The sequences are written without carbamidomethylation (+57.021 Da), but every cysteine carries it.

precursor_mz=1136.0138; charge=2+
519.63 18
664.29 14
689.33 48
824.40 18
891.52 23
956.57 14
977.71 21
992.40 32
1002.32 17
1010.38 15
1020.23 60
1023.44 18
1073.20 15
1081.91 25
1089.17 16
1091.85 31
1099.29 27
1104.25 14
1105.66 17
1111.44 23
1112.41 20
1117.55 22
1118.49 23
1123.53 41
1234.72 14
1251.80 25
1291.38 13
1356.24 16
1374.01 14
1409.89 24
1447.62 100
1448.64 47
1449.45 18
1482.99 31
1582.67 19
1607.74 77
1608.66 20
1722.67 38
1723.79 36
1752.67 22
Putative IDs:
1. GGASYIDCPVQMTSDGIAICR (confidence 0.90)
PTMs: only the fixed ones; Share of listed intensity explained: 59%; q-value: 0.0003; Source protein: glycerophosphodiester phosphodiesterase (KP509_08G056600, A0A8T2UE80); Precursor neutral mass: 2270.013 Da
Ion assignments:
519.63 18 ?
664.29 14 b7
689.33 48 y6
824.40 18 b8
891.52 23 y8
956.57 14 ?
977.71 21 ?
992.40 32 y9
1002.32 17 b10-H2O
1010.38 15 ?
1020.23 60 b10
1023.44 18 ?
1073.20 15 ?
1081.91 25 ?
1089.17 16 ?
1091.85 31 ?
1099.29 27 ?
1104.25 14 ?
1105.66 17 ?
1111.44 23 ?
1112.41 20 ?
1117.55 22 ?
1118.49 23 ?
1123.53 41 y10
1234.72 14 ?
1251.80 25 y11
1291.38 13 ?
1356.24 16 ?
1374.01 14 ?
1409.89 24 ?
1447.62 100 y13
1448.64 47 y13 isotope
1449.45 18 ?
1482.99 31 ?
1582.67 19 b15
1607.74 77 y14
1608.66 20 y14 isotope
1722.67 38 y15
1723.79 36 y15 isotope
1752.67 22 b17

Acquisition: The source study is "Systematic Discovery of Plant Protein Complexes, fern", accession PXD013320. This one is from Ceratopteris richardii. Protease: trypsin. Instrument used: Orbitrap Fusion. Fragment masses are of low resolution, good to about 0.5 m/z.